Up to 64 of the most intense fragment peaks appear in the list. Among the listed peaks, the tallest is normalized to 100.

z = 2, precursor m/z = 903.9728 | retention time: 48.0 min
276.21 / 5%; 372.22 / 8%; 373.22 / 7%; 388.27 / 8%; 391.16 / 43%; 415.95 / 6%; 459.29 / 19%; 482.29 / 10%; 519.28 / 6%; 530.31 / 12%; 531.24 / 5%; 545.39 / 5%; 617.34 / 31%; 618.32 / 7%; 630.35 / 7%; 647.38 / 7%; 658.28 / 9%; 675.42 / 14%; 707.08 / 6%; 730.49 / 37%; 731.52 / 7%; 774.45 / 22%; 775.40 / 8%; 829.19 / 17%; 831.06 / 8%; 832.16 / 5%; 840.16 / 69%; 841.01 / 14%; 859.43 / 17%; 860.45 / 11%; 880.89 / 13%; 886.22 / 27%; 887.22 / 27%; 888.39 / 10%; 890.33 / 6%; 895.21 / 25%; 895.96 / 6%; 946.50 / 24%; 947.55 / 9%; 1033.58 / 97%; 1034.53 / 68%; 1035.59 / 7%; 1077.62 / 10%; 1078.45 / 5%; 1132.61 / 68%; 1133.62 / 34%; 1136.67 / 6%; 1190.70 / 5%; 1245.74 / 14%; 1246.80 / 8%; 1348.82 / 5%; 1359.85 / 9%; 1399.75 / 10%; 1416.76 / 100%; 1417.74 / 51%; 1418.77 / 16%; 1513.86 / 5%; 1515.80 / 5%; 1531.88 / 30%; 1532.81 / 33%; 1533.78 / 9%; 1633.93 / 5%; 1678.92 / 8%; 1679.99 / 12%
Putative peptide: KFN[+0.9840]GNIVSSELSAAVNR
Probability correct: 95%
PTMs: deamidation on N3
Molecular formula: C77H127N23O27
Error: +2.1 ppm
Explained intensity: 80%
Backbone bonds with an ion: 14 of 16
Order not fixed by the main ion series: V15-R17
Annotation:
276.21 / 5% [b2]; 372.22 / 8% [unassigned]; 373.22 / 7% [unassigned]; 388.27 / 8% [y3]; 391.16 / 43% [b3]; 415.95 / 6% [unassigned]; 459.29 / 19% [y4]; 482.29 / 10% [unassigned]; 519.28 / 6% [unassigned]; 530.31 / 12% [y5]; 531.24 / 5% [y5 isotope]; 545.39 / 5% [b5-NH3]; 617.34 / 31% [y6]; 618.32 / 7% [y6 isotope]; 630.35 / 7% [unassigned]; 647.38 / 7% [a6]; 658.28 / 9% [b6-NH3]; 675.42 / 14% [b6]; 707.08 / 6% [unassigned]; 730.49 / 37% [y7]; 731.52 / 7% [y7 isotope]; 774.45 / 22% [b7]; 775.40 / 8% [b7 isotope]; 829.19 / 17% [unassigned]; 831.06 / 8% [y16-H2O 2+]; 832.16 / 5% [unassigned]; 840.16 / 69% [y16 2+]; 841.01 / 14% [unassigned]; 859.43 / 17% [y8]; 860.45 / 11% [y8 isotope]; 880.89 / 13% [unassigned]; 886.22 / 27% [unassigned]; 887.22 / 27% [unassigned]; 888.39 / 10% [unassigned]; 890.33 / 6% [unassigned]; 895.21 / 25% [precursor-H2O 2+]; 895.96 / 6% [unassigned]; 946.50 / 24% [y9]; 947.55 / 9% [y9 isotope]; 1033.58 / 97% [y10]; 1034.53 / 68% [y10 isotope]; 1035.59 / 7% [unassigned]; 1077.62 / 10% [b10]; 1078.45 / 5% [b10 isotope]; 1132.61 / 68% [y11]; 1133.62 / 34% [y11 isotope]; 1136.67 / 6% [unassigned]; 1190.70 / 5% [b11]; 1245.74 / 14% [y12]; 1246.80 / 8% [y12 isotope]; 1348.82 / 5% [b13]; 1359.85 / 9% [y13]; 1399.75 / 10% [y14-NH3]; 1416.76 / 100% [y14]; 1417.74 / 51% [y14 isotope]; 1418.77 / 16% [unassigned]; 1513.86 / 5% [y15-H2O]; 1515.80 / 5% [unassigned]; 1531.88 / 30% [y15]; 1532.81 / 33% [y15 isotope]; 1533.78 / 9% [unassigned]; 1633.93 / 5% [unassigned]; 1678.92 / 8% [y16]; 1679.99 / 12% [unassigned]

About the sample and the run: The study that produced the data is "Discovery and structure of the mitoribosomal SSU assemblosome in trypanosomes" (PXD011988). The sample under study is from Trypanosoma brucei brucei TREU927. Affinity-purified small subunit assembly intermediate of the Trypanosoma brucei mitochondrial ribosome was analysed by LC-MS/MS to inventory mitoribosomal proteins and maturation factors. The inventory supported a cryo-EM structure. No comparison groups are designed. Protease used: trypsin. The instrument in this experiment was LTQ Orbitrap Elite. The fragment scans are low resolution (about ±0.5 m/z).